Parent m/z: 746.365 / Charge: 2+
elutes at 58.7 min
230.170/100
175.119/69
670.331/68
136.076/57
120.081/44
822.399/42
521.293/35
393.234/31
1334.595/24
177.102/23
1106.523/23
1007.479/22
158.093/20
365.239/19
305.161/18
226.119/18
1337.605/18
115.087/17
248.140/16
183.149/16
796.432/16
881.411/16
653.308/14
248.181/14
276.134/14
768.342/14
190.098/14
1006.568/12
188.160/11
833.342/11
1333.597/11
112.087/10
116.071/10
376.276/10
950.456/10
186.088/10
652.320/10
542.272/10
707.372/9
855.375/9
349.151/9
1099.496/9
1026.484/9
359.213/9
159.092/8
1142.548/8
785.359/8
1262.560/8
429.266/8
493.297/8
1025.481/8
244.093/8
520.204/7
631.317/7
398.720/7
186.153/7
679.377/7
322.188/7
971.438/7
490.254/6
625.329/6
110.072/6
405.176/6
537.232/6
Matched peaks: 112.087: imm R-NH3 | 120.081: imm F | 136.076: imm Y | 158.093: y1-NH3 | 159.092: imm W | 175.119: y1 | 186.088: int(QG) | 230.170: tag ion | 244.093: int(DQ) | 305.161: y2-NH3 | 322.188: y2 | 349.151: int(QGY) | 365.239: a1 | 393.234: b1 | 493.297: a2 | 521.293: b2 | 542.272: y4 | 653.308: y5-NH3 | 670.331: y5 | 679.377: a3 | 707.372: b3 | 785.359: y6 | 822.399: b4 | 950.456: b5 | 971.438: y7 | 1007.479: b6 | 1099.496: y8
Match: [TMT6plex]-YQWDQGYFR
Reliability: 99%
Modifications: a TMT 6/10/11-plex tag on the N-terminus
Theoretical neutral mass: 1490.7146 Da
Bond coverage: 8 of 8
Protein: Photosystem II CP47 reaction center protein (psbB, P31094)
Taxon: Synechococcus elongatus
Measured neutral mass: 1490.715 Da
Residues whose order the peaks leave open: none

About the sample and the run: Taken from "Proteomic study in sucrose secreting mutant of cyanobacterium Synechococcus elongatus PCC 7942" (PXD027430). The material is from Synechococcus elongatus PCC 7942 = FACHB-805. Proteomic analysis of a Synechococcus elongatus PCC 7942 strain engineered for inducible sucrose secretion, to see how sucrose export changes the proteome. Samples were TMT-labelled and pooled, so the single run holds several conditions mixed together. Conditions of this sample: strain: PCC 7942. Peptides were produced with trypsin as the protease. Instrument = Q Exactive HF.